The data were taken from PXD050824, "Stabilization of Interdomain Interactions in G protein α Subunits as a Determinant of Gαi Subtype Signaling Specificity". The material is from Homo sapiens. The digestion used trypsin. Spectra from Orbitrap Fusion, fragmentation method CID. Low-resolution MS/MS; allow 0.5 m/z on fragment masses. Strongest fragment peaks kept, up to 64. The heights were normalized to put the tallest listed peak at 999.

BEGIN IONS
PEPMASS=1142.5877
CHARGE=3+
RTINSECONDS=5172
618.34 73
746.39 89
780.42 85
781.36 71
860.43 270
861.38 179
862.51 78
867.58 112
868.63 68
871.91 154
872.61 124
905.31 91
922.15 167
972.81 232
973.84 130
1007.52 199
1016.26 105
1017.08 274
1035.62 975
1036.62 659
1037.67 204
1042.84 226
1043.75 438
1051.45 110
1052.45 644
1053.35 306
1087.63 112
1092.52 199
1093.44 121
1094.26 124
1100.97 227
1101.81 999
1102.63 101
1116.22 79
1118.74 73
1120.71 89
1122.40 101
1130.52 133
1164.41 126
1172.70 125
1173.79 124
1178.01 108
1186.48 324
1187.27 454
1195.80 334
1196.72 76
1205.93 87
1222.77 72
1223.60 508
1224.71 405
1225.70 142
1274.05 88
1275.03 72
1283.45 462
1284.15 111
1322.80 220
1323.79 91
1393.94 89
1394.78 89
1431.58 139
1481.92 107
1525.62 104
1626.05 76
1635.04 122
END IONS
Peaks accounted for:
- 780.42: y(5)
- 867.58: y(6)
- 868.63: y(6) isotope
- 872.61: b(12)(2+)
- 1017.08: b(15)(2+)
- 1035.62: y(8)
- 1036.62: y(8) isotope
- 1043.75: b(16)-H2O(2+)
- 1052.45: b(16)(2+)
- 1118.74: y(9)-H2O
- 1187.27: b(19)-H2O(2+)
- 1205.93: y(19)(2+)
- 1223.60: y(10)
- 1224.71: y(10) isotope
- 1322.80: y(11)
- 1393.94: y(12)
Match: (tmt)-CIACQNPGK(tmt)QNQTTSAVSTPASSETSK(tmt)
ID confidence: confident, 99%
Mods: a TMT 6/10/11-plex tag on the N-terminus, a TMT 6/10/11-plex tag on K9 and a TMT 6/10/11-plex tag on K27
Formula: C133[13C]12H244N37[15N]3O50S2
Precursor error: -3.6 ppm
Matched intensity: 40%
Protein: E3 SUMO-protein ligase RanBP2 (RANBP2, P49792)
Species: Homo sapiens
Neutral mass: 3424.741 Da
Stretches of unproven order: C1-G8, K9-Q12, T13-S15, S18-T19, P20-A21, S23-K27